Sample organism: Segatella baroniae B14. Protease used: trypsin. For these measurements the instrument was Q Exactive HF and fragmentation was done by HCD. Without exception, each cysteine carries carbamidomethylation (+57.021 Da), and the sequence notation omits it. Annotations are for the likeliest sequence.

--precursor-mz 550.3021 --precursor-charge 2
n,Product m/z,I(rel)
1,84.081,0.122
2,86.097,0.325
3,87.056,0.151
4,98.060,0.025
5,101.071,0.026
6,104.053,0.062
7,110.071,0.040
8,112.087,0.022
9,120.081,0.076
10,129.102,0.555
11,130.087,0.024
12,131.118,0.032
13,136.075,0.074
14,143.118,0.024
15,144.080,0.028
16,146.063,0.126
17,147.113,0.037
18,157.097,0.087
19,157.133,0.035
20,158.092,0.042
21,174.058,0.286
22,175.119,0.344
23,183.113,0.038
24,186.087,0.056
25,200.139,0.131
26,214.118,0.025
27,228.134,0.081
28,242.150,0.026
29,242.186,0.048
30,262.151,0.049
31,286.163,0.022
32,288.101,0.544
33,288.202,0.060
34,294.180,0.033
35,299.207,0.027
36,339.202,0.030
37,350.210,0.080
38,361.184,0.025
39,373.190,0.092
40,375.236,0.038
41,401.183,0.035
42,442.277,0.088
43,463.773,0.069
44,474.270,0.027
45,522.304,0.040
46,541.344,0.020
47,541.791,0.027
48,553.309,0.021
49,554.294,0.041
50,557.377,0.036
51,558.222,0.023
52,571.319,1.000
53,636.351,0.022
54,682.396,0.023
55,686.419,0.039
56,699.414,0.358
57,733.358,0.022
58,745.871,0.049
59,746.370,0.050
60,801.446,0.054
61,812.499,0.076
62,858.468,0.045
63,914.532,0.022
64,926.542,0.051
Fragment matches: y1 +R 175.119; y3 +AD 361.184; y4 +L 474.270; y5 +P 571.319; y5++ 286.163; y6 +K 699.414; y6++ 350.210; y7 +I 812.499; y8 +N 926.542; y8++ 463.773; b1 +(+42.01)-M 174.058; b2 +N 288.101; b3 +I 401.183; y1-NH3 158.092; y5-H2O 553.309; y5-NH3 554.294; a1 146.063; a3 373.190; precursor-NH3++ 541.791; NI-CO internal 200.139; NI internal 228.134; IK internal 242.186; imm(K-NH3) 84.081; imm(L/I) 86.097; imm(N) 87.056; imm(M) 104.053; imm(R-NH3) 112.087
Candidate: (+42.01)-MNIKPLADR
ID confidence: 0.99
PTMs: acetylation on the N-terminus; Elemental formula: C47H82N14O14S; Bonds covered: 7 of 8; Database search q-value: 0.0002; Protein match: Co-chaperonin GroES (groS, D8DZI5); Location: 1-9; Organism: Segatella baroniae; Neutral mass: 1098.590 Da